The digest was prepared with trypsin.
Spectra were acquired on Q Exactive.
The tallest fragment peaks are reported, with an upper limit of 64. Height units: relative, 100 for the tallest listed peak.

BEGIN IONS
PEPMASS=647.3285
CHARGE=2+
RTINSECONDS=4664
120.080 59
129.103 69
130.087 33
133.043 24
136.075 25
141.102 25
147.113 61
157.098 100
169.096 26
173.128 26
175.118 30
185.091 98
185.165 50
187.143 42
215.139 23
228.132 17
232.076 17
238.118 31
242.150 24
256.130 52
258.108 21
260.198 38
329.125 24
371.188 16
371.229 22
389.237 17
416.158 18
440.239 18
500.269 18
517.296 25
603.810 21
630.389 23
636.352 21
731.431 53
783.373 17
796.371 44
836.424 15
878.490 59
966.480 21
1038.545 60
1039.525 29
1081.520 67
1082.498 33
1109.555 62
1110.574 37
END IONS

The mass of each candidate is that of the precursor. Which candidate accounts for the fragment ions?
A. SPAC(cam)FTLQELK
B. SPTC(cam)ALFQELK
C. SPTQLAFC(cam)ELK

Choose A, SPAC(cam)FTLQELK. Ion matches (b and y): 13 for A, 7 for B and 6 for C.

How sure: very high
Peak annotations: [(120.080, "immonium F"), (129.103, "y1-H2O"), (130.087, "y1-NH3"), (133.043, "immonium C(cam)"), (141.102, "internal PA-CO"), (147.113, "y1"), (157.098, "a2"), (169.096, "internal PA"), (185.091, "b2"), (187.143, "internal TL-CO"), (215.139, "internal TL"), (228.132, "a3"), (232.076, "internal AC(cam)"), (238.118, "b3-H2O"), (242.150, "internal LQ"), (256.130, "b3"), (258.108, "internal QE"), (260.198, "y2"), (329.125, "internal PAC(cam)"), (371.188, "internal LQE"), (371.229, "y3-H2O"), (389.237, "y3"), (416.158, "b4"), (500.269, "y4-NH3"), (517.296, "y4"), (603.810, "y10^2"), (630.389, "y5"), (731.431, "y6"), (878.490, "y7"), (1038.545, "y8"), (1109.555, "y9")]